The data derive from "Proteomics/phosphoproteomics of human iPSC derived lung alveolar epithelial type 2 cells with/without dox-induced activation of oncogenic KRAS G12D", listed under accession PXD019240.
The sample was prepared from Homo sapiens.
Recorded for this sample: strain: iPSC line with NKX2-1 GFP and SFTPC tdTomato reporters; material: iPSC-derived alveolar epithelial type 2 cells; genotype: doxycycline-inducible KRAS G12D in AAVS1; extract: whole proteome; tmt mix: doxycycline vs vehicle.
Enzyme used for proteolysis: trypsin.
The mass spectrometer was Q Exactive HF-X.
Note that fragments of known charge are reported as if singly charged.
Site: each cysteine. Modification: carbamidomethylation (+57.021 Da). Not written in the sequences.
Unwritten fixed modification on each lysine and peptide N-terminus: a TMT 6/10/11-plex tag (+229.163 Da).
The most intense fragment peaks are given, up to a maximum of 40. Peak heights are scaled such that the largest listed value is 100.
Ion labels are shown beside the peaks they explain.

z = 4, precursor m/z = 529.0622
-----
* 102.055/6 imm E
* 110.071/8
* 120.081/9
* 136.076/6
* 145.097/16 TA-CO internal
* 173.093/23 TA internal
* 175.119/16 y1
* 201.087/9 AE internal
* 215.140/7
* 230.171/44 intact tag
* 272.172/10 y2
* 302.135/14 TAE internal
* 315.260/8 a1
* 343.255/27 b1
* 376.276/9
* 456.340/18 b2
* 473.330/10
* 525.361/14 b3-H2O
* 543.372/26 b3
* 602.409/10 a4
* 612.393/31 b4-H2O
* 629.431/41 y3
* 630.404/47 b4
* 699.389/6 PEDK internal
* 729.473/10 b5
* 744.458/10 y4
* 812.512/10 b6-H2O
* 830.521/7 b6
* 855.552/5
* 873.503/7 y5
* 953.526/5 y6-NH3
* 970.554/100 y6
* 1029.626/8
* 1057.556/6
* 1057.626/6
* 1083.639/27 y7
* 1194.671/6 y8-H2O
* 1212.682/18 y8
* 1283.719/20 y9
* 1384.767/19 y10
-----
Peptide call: LLSSVTAELPEDKPR [99%]
Mods: only the fixed ones; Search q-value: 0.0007; Taxon: Homo sapiens; Stretches of unproven order: none